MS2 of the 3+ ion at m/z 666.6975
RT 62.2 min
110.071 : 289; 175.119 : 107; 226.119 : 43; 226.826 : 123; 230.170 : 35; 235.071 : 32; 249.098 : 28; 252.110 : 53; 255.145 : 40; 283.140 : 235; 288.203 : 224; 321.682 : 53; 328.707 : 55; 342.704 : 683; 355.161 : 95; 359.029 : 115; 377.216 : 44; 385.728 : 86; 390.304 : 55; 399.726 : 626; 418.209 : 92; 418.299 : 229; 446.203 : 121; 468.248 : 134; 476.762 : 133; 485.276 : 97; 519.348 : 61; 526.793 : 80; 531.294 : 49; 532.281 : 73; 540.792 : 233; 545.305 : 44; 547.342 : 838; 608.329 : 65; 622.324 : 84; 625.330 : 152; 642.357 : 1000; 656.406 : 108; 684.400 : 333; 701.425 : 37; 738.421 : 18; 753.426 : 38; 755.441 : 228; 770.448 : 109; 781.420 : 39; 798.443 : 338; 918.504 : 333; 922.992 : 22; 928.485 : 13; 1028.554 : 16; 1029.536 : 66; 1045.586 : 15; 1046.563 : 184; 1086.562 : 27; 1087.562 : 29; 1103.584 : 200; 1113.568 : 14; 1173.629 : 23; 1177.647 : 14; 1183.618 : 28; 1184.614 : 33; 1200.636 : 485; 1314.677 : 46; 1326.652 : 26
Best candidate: [+304.2071]-LEHNPGQYIPQELR (confidence 99%)
PTMs: a TMTpro tag on the N-terminus
Theoretical neutral mass: 1997.0655 Da
Error: +2.6 ppm
Share of listed intensity explained: 88%
Bond coverage: 12 of 13
Residues whose order the peaks leave open: Q11-E12
Annotated peaks: 175.119 y1, 288.203 y2, 545.305 y4, 642.357 y5, 321.682 y5²⁺, 755.441 y6, 918.504 y7, 1046.563 y8, 1103.584 y9, 1200.636 y10, 1314.677 y11, 418.299 b1, 547.342 b2, 684.400 b3, 342.704 b3²⁺, 798.443 b4, 399.726 b4²⁺, 476.762 b6²⁺, 540.792 b7²⁺, 622.324 b8²⁺, 625.330 y5-NH3, 738.421 y6-NH3, 1028.554 y8-H2O, 1029.536 y8-NH3, 1086.562 y9-NH3, 1183.618 y10-NH3, 781.420 b4-NH3, 468.248 b6-NH3²⁺, 532.281 b7-NH3²⁺, 390.304 a1, 519.348 a2, 656.406 a3, 770.448 a4, 226.119 int(PQ), 252.110 int(HN), 283.140 int(PGQ), 355.161 int(PQE), 446.203 int(PGQY), 110.071 H immonium, 1087.562 y9-NH3 iso1, 1184.614 y10-NH3 iso1

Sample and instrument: The peptides result from digestion with trypsin. Instrument: Orbitrap Fusion Lumos.